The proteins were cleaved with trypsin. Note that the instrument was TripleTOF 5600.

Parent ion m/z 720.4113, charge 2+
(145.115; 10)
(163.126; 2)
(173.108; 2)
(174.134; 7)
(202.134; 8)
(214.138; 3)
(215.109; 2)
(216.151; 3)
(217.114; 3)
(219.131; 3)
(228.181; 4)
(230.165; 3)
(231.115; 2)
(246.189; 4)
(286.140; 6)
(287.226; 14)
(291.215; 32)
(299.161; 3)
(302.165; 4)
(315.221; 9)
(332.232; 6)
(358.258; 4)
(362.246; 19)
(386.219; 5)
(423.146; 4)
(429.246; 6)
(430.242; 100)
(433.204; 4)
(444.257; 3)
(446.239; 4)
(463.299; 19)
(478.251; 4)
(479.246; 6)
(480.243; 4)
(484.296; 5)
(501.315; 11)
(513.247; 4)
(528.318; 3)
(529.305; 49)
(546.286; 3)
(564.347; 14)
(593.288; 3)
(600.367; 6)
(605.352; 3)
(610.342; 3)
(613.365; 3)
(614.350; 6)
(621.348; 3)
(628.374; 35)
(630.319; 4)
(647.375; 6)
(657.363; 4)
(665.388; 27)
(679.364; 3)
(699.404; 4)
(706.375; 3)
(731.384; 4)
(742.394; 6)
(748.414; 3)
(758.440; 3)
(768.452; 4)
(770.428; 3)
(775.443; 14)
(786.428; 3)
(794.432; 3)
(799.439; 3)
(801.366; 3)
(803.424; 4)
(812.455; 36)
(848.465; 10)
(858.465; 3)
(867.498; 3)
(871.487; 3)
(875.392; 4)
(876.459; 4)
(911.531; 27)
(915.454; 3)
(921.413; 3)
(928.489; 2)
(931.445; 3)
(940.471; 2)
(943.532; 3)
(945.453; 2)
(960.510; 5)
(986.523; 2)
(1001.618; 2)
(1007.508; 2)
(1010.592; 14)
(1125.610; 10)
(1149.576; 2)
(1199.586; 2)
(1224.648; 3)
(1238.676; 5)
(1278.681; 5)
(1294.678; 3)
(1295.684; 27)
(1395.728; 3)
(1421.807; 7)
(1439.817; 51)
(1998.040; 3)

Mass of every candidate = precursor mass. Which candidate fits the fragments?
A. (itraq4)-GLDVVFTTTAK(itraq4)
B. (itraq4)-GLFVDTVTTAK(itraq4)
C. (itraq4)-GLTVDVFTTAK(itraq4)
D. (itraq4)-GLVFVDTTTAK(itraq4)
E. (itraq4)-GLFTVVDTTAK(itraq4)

The answer is A. b and y ions matched in the spectrum: 15 for A, 7 for B, 7 for C, 9 for D and 8 for E.

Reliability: secure, 99%
Fragment ions: 430.242 -> b3, 1439.817 -> prec, 529.305 -> b4, 812.455 -> y6, 628.374 -> b5, 291.215 -> y1, 911.531 -> y7, 665.388 -> y5, 463.299 -> y3, 362.246 -> y2, 1010.592 -> y8, 775.443 -> b6, 564.347 -> y4, 501.315 -> a4, 1125.610 -> y9, 315.221 -> b2, 202.134 -> b1, 174.134 -> a1, 647.375 -> y5-H2O, 858.465 -> b7-H2O